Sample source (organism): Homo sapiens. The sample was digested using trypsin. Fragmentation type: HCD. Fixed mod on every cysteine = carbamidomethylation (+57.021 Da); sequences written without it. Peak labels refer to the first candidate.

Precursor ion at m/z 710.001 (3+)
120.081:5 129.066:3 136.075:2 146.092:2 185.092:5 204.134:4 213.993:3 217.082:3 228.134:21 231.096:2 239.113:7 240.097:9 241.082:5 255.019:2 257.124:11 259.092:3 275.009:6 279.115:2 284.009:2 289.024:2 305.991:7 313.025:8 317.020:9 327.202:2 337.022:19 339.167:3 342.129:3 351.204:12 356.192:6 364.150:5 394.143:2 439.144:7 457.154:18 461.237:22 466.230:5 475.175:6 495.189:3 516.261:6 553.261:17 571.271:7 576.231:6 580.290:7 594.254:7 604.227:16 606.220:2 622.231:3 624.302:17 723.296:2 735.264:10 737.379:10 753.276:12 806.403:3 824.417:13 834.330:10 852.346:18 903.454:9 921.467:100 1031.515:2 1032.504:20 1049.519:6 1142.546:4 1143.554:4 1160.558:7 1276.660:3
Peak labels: y_2 (204.134), y_3 (351.204), y_4 (466.230), y_5 (553.261), y_6 (624.302), y_7 (737.379), y_8 (824.417), y_9 (921.467), y_9^2 (461.237), y_10 (1049.519), y_12 (1276.660), b_2 (259.092), b_4 (475.175), b_5 (622.231), b_6 (753.276), b_7 (852.346), y_8-H2O (806.403), y_9-H2O (903.454), y_10-H2O (1031.515), y_10-NH3 (1032.504), y_10-H2O^2 (516.261), y_11-NH3 (1160.558), y_11-H2O^2 (580.290), b_2-H2O (241.082), b_3-H2O (342.129), b_4-H2O (457.154), b_5-H2O (604.227), b_6-H2O (735.264), b_7-H2O (834.330), a_2 (231.096), int(PS) (185.092), int(TD) (217.082), int(VQ) (228.134), int(QQ) (257.124), int(FM) (279.115), int(VVQ) (327.202), int(VQQ) (356.192), int(TDF) (364.150), int(DFM) (394.143), int(TDFM) (495.189), int(PSLASD) (571.271), imm(F) (120.081)
Top candidate: EETDFMVVQQPSLASDFGK
Confidence in the match: firm, 99%
Runners-up: -
Mods: none; Chemical formula: C93H142N22O33S; Matched intensity: 79%; Backbone bonds with an ion: 14 of 18; Precursor neutral mass: 2126.981 Da